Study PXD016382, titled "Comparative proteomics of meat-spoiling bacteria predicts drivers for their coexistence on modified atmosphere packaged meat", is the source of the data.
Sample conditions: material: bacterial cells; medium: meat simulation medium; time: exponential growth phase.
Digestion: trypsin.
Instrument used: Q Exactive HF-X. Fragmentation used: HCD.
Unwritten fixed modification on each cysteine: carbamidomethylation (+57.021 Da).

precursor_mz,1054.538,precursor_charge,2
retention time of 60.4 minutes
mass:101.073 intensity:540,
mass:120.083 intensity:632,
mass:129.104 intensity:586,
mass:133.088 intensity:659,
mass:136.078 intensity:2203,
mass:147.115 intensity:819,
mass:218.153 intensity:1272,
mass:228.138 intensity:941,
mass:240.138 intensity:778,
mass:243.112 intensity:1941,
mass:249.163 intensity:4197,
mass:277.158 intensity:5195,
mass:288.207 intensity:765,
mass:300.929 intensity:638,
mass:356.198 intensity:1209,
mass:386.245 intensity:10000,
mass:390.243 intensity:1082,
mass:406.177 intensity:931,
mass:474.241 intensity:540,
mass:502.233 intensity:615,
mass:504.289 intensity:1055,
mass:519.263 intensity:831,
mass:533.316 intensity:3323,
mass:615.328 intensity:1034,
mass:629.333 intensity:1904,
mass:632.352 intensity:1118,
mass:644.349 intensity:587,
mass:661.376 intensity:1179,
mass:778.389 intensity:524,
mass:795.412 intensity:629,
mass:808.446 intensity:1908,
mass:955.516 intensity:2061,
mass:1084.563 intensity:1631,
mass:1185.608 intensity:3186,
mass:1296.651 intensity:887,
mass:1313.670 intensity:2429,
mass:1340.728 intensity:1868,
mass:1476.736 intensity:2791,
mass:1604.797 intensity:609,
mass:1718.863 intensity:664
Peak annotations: 147.12 = y_1 +K, 218.15 = y_2 +A, 386.25 = y_4 +PA, 533.32 = y_5 +F, 661.38 = y_6 +Q, 808.45 = y_7 +F, 955.52 = y_8 +F, 1084.56 = y_9 +E, 1185.61 = y_10 +T, 1313.67 = y_11 +Q, 1476.74 = y_12 +Y, 1604.80 = y_13 +Q, 277.16 = b_2 +YL, 390.24 = b_3 +L, 504.29 = b_4 +N, 632.35 = b_5 +Q, 795.41 = b_6 +Y, 129.10 = y_1-H2O, 644.35 = y_6-NH3, 1296.65 = y_11-NH3, 615.33 = b_5-NH3, 778.39 = b_6-NH3, 249.16 = a_2, 228.14 = internal LN, 240.14 = internal PAA, 243.11 = internal NQ, 356.20 = internal LNQ, 406.18 = internal NQY, 519.26 = internal LNQY, 101.07 = immonium Q, 120.08 = immonium F, 136.08 = immonium Y
Putative IDs: {"YLLNQYQTEFFQFPAAK": "very high"}
Chemical formula: C102H142N22O27; Theoretical neutral mass: 2107.0415 Da; Cleavages seen: 14 of 16; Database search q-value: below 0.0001; Precursor neutral mass: 2107.061 Da; Order not shown by the fragments: Y1-L2, P14-A15